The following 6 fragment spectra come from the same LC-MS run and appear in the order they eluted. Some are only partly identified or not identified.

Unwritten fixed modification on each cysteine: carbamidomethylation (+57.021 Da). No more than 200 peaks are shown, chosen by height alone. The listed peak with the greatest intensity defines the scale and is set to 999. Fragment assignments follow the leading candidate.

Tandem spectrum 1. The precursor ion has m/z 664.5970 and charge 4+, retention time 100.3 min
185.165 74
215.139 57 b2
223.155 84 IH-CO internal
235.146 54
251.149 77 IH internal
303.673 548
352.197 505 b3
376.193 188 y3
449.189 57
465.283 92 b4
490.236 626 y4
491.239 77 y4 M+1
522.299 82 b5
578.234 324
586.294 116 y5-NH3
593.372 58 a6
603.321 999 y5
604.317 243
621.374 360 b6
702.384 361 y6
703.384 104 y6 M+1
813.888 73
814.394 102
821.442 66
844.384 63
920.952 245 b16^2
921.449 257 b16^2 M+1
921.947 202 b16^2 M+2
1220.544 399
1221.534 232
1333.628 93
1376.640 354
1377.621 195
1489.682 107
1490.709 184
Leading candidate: TIHIGVPTDEERTIYDIVLNSNR - probable
Elemental formula: C115H187N33O39 | Monoisotopic mass: 2654.3664 Da | Precursor mass error: -2.8 ppm | Explained intensity: 59% | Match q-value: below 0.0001 | From protein: Aminopeptidase P family protein (IGS65_009205, A0AAX1K256) | Stretches of unproven order: T1-I2, P7-D16, S21-R23

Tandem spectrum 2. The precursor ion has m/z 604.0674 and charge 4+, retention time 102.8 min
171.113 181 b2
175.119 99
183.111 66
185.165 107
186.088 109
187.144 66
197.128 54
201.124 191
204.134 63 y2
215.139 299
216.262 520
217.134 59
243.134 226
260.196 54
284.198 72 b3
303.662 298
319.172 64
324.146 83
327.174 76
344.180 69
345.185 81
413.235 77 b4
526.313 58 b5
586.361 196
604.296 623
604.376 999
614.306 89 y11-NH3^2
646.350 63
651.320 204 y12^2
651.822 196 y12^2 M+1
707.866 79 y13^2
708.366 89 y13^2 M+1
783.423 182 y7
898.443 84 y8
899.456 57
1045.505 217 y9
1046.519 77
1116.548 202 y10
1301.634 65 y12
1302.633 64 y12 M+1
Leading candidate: GIIELSTDAVIGQAFDAGKHWKG - probable
Elemental formula: C109H169N29O33 | Monoisotopic mass: 2412.2438 Da | Precursor mass error: -1.4 ppm | Explained intensity: 30% | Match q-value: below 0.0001 | From protein: DUF4479 and tRNA-binding domain-containing protein (IGS65_008790, A0AAX1K243) | Stretches of unproven order: G1-I2, S6-V10, G12-Q13, A17-W21, K22-G23

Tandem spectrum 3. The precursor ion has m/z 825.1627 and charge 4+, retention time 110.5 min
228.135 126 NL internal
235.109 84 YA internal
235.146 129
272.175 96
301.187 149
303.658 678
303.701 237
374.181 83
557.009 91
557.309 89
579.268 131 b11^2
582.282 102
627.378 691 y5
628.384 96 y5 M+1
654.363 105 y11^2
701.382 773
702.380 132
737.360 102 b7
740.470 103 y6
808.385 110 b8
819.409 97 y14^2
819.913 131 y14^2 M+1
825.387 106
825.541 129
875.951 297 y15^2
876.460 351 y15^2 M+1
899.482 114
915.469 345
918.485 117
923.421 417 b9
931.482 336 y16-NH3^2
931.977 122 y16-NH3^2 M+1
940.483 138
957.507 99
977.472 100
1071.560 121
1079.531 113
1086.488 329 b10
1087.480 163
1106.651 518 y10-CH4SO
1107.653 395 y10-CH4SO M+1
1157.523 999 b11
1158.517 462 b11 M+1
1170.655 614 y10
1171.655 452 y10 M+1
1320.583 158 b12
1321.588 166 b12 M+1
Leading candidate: GSNLHDLADYAYVQINDTHPSM[+15.9949]VIPELIR - probable
Elemental formula: C145H225N39O47S | Monoisotopic mass: 3296.6136 Da | Precursor mass error: +2.5 ppm | Explained intensity: 64% | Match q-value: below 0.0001 | From protein: Alpha-1,4 glucan phosphorylase (glgP, A0AAX1K2T9) | Stretches of unproven order: G1-L7, V13-Q14, N16-T18, P20-V23, P25-R29

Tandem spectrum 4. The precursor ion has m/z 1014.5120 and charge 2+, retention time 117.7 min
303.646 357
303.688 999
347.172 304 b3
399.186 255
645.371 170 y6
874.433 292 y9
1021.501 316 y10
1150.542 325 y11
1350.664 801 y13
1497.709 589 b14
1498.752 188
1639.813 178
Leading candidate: AFQALFSLEFGGDNLTAAR - probable
Elemental formula: C92H138N24O28 | Monoisotopic mass: 2027.0112 Da | Precursor mass error: -0.9 ppm | Explained intensity: 59% | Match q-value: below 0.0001 | From protein: Transcription antitermination protein NusB (nusB, Q8DSE9) | Stretches of unproven order: A1-Q3, A4-F6, S7-L8, G11-D13, L15-R19

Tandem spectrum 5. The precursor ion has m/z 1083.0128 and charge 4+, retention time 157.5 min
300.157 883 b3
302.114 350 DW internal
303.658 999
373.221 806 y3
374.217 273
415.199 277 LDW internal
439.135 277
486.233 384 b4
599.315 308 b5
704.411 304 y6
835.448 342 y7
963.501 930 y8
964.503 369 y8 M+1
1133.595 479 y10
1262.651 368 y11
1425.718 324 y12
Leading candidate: ALDWLTDTYVDAMNIIHYM[+15.9949]TDKYNYEAVQMAFLPTR - uncertain; else ALDWLTDTYVDAM[+15.9949]NIIHYMTDKYNYEAVQMAFLPTR - uncertain
The peaks do not settle the modification site.
From protein: Formate acetyltransferase (pfl, Q59934)

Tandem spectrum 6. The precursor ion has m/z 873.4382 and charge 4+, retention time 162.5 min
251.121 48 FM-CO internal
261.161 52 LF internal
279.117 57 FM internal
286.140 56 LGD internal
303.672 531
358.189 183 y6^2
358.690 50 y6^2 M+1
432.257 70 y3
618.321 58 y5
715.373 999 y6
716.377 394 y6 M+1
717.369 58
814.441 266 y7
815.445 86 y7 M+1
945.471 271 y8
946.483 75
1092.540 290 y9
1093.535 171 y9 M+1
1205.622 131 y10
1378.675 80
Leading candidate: TALGDFMVESAYSTLREVDTVLFMVPADEKR - uncertain

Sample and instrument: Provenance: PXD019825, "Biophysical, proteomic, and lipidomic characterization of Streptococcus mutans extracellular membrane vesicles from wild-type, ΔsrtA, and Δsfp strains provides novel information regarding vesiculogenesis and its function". The sample was prepared from Streptococcus mutans serotype C. Bligh and Dyer protein extraction, trypsin/Lys-C digestion, nanoLC on C18 with a 260 min gradient, Q Exactive HF Orbitrap, label-free, data-dependent acquisition. Digested with trypsin. Spectra were acquired on Q Exactive HF.